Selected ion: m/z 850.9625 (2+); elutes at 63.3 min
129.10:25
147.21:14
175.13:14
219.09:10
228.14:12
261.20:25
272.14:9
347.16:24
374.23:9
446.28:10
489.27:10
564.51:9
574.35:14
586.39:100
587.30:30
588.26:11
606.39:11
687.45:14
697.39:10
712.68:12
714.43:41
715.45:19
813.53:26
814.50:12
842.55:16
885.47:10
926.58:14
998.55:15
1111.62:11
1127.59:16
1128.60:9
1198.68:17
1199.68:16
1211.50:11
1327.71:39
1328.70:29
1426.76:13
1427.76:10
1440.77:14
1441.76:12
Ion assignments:
147.21  y1+
261.20  y2+
374.23  y3+
574.35  y5+
272.14  b3+
885.47  b8+
998.55  b9+
1127.59  b10+
1198.68  b11+
1327.71  b12+
1440.77  b13+
129.10  y1-H2O+
926.58  y8-H2O+
1128.60  b10+ iso1
1199.68  b11+ iso1
1328.70  b12+ iso1
1441.76  b13+ iso1
Best hit: SALRELSQIEAELNK, probability 99%
Molecular formula: C72H125N21O26
Monoisotopic mass: 1699.9105 Da
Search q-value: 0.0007
Source protein: Nucleoporin NUP188 (NUP188, Q5SRE5)
Protein's organism: Homo sapiens
Order not fixed by the main ion series: S1-L3, R4-Q8

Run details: The sample comes from Homo sapiens. The sample: strain: HEK; material: cell lysate; extract: GFP-Trap immunoprecipitation, on-bead trypsin/LysC digest; time: 2 days after transfection. Proteins were subjected to digestion with trypsin. Fragment spectra were generated by HCD and measured on Orbitrap Fusion. The fragment scans are low resolution (about ±0.5 m/z).